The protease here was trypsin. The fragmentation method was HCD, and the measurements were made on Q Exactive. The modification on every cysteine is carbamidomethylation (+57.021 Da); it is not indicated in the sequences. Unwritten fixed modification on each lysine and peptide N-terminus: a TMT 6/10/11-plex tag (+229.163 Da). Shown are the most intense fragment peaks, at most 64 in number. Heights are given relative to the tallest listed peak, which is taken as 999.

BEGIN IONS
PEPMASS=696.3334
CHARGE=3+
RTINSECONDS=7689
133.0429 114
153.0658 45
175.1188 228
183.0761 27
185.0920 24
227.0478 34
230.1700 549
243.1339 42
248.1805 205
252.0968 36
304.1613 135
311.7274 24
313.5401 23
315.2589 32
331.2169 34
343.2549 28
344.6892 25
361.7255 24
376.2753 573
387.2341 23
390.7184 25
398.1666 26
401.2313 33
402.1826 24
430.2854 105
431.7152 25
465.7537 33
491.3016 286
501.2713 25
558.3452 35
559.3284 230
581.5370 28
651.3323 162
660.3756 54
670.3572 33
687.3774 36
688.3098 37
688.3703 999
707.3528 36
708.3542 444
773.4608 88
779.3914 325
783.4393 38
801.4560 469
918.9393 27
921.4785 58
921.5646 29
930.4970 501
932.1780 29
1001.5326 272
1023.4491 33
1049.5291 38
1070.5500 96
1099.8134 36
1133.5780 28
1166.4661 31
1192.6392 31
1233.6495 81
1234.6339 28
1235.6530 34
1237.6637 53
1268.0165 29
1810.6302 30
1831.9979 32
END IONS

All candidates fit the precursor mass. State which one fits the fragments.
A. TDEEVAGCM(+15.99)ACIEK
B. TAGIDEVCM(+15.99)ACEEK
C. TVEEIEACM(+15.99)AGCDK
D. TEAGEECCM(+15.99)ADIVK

Chosen: C (TVEEIEACM(+15.99)AGCDK). Matches (b and y ions) = 2 for A, 3 for B, 12 for C and 3 for D.

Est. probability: 0.99
Labelled peaks: C(cam) immonium = 133.04 | cleaved tag = 230.17 | internal EI = 243.13 | b1 = 331.22 | y1 = 376.28 | b2 = 430.29 | y2 = 491.30 | b3 = 559.33 | y3 = 651.33 | a4 = 660.38 | b4-H2O = 670.36 | b4 = 688.37 | y4 = 708.35 | a5 = 773.46 | y5 = 779.39 | b5-H2O = 783.44 | b5 = 801.46 | b6 = 930.50 | b7 = 1001.53